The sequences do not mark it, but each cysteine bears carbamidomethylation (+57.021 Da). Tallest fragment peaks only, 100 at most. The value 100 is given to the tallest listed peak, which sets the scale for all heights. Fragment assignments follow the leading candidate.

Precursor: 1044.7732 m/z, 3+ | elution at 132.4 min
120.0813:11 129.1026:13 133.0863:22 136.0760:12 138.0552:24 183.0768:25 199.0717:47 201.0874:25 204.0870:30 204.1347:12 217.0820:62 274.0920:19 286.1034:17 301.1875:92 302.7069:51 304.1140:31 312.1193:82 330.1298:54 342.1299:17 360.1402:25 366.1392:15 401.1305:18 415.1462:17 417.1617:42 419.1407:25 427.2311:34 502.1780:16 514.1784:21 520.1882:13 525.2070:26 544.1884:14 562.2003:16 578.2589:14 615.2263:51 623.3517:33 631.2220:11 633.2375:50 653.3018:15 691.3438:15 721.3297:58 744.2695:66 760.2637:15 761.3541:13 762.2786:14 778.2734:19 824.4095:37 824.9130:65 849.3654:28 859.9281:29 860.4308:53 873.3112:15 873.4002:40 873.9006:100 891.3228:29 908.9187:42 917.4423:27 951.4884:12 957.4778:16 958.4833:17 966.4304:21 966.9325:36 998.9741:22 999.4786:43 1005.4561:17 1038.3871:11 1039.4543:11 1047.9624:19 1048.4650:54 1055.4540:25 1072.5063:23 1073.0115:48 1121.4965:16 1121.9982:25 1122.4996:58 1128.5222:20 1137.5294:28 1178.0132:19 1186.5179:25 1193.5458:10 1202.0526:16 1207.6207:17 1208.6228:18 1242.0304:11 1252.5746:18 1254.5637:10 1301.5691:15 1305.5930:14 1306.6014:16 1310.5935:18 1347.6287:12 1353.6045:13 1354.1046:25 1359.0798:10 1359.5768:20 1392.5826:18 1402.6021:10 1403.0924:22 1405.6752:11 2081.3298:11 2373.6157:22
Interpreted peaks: 204.1347 = y2 +GK, 301.1875 = y3 +P, 525.2070 = y5 +GS[Phospho], 721.3297 = y7 +PV, 1055.4540 = y11, 1305.5930 = y13 +HL, 653.3018 = y13(2+), 873.4002 = y17(2+), 908.9187 = y18(2+) +A, 966.4304 = y19(2+) +D, 1047.9624 = y20(2+) +Y, 1121.4965 = y21(2+) +F, 201.0874 = b2 +[Acetyl]-AS, 330.1298 = b3 +E, 417.1617 = b4 +S, 633.2375 = b6 +DT, 762.2786 = b7 +E, 891.3228 = b8 +E, 1038.3871 = b9 +F, 129.1026 = y1-H2O, 427.2311 = y5-H3PO4, 623.3517 = y7-H3PO4, 957.4778 = y11-H3PO4, 1207.6207 = y13-H3PO4, 824.4095 = y17-H3PO4(2+), 859.9281 = y18-H3PO4(2+), 917.4423 = y19-H3PO4(2+), 998.9741 = y20-H3PO4(2+), 1039.4543 = y20-NH3(2+), 1072.5063 = y21-H3PO4(2+), 1242.0304 = y23-NH3(2+), 183.0768 = b2-H2O, 312.1193 = b3-H2O, 514.1784 = b5-H2O, 615.2263 = b6-H2O, 744.2695 = b7-H2O, 873.3112 = b8-H2O, 199.0717 = SE-H2O internal, 217.0820 = SE internal, 286.1034 = SES-H2O internal, 304.1140 = SES internal, 342.1299 = PED internal, 360.1402 = TEE internal, 419.1407 = SESD internal, 578.2589 = PEDVH internal, 691.3438 = PEDVHL internal, 120.0813 = F immonium, 136.0760 = Y immonium, 824.9130 = y17-H3PO4(2+) iso1, 860.4308 = y18-H3PO4(2+) iso1, 958.4833 = y11-H3PO4 iso1, 966.9325 = y19(2+) iso1, 999.4786 = y20-H3PO4(2+) iso1, 1073.0115 = y21-H3PO4(2+) iso1, 1121.9982 = y21(2+) iso1, 1122.4996 = y21(2+) iso2, 1208.6228 = y13-H3PO4 iso1, 1306.6014 = y13 iso1
Peptide: [Acetyl]-ASESDTEEFYDAPEDVHLGGGYPVGS[Phospho]PGK (99%)
Modified residues: acetylation on the N-terminus and phosphorylation on S26
Molecular formula: C133H191N32O54P
Calculated monoisotopic mass: 3131.2921 Da
Precursor error: +1.8 ppm
Intensity explained: 67%
Bond coverage: 16 of 28
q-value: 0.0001
Protein: WD repeat-containing protein 44 (WDR44, Q5JSH3)
Residues the ladder does not order: A1-S2, D5-T6, P13-V16, H17-L18, G19-Y22, P23-V24, G25-S26, G28-K29

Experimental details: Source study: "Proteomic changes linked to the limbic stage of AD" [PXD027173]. Organism: Homo sapiens. Recorded for this sample: material: brain tissue, hippocampal formation; clinical group: Alzheimer's disease (Braak stage III-IV); extract: Fe(III)-IMAC phosphopeptide enrichment. Digestion enzyme: trypsin. The measurements used Q Exactive HF as the mass spectrometer and HCD for fragmentation.